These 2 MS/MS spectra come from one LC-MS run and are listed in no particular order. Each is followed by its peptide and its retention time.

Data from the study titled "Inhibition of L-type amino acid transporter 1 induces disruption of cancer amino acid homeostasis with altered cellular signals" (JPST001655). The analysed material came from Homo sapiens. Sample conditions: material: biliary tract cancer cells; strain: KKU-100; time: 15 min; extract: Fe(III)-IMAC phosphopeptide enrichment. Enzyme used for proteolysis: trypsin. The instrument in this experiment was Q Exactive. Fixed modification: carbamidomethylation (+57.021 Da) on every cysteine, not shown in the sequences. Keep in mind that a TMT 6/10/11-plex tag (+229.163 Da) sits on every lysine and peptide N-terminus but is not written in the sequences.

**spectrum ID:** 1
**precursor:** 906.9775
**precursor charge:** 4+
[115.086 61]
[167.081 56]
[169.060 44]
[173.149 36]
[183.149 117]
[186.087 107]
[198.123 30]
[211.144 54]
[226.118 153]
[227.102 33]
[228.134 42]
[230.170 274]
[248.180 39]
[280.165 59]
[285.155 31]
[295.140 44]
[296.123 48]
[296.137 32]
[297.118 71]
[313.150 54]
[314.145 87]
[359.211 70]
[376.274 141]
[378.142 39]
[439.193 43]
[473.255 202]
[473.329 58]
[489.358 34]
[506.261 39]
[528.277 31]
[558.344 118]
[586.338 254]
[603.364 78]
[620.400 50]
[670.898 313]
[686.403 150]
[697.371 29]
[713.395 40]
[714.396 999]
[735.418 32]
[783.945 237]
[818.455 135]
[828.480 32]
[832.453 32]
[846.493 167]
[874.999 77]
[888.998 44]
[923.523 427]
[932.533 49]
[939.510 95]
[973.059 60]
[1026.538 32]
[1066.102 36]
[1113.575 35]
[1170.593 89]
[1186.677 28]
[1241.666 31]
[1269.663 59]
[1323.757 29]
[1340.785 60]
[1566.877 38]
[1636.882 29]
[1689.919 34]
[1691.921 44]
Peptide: ENLQPQSSGVQGQVPIS(+79.97)PEPLQRPEMLK
Confidence: 0.99
Explained peaks:
183.149	int. PI-CO
186.087	int. QG
198.123	int. QP-CO
211.144	int. PI
226.118	int. QP
227.102	int. PE
228.134	int. NL
230.170	tag ion
285.155	int. GVQ
295.140	int. PQS-H2O
313.150	int. PQS
314.145	int. QGQ
359.211	b1
376.274	y1
378.142	int. PIS(+79.97)
473.255	b2
489.358	y2
558.344	a3
586.338	b3
620.400	y3
670.898	y9²⁺
686.403	a4
697.371	b4-NH3
714.396	b4
735.418	y10²⁺
783.945	y11²⁺
818.455	y12-H3PO4²⁺
828.480	y5-H2O
846.493	y5
874.999	y13-H3PO4²⁺
923.523	y14-H3PO4²⁺
939.510	b6
973.059	y15-H3PO4²⁺
1026.538	b7
1113.575	b8
1170.593	b9
1241.666	a10
1269.663	b10
1323.757	y9-NH3
1340.785	y9
1566.877	y11
RT (min): 78.3

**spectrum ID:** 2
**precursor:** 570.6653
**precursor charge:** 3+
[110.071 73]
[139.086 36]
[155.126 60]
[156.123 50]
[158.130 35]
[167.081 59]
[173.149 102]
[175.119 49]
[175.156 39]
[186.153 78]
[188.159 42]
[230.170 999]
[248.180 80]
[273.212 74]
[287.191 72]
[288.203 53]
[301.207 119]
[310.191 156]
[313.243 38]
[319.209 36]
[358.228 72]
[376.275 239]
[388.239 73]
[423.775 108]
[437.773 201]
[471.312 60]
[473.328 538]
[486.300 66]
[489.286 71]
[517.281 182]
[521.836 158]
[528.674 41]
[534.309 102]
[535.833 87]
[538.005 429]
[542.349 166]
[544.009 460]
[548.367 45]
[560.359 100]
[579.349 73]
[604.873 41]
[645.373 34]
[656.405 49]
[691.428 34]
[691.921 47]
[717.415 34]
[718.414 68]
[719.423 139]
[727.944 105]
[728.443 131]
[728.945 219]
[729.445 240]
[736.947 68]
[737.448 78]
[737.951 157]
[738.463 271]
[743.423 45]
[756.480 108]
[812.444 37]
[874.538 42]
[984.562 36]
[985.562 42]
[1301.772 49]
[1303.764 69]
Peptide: ASEKPVS(+79.97)PK
Confidence: 0.99
Explained peaks:
230.170	tag ion
273.212	a1
301.207	b1
376.275	y1
388.239	b2
437.773	b4²⁺
473.328	y2
486.300	b5²⁺
489.286	a3
517.281	b3
535.833	b6²⁺
538.005	parent-H3PO4³⁺
542.349	y3-H3PO4
548.367	y6-H3PO4²⁺
656.405	y8-H3PO4²⁺
738.463	y5-H3PO4
874.538	b4
RT (min): 46.3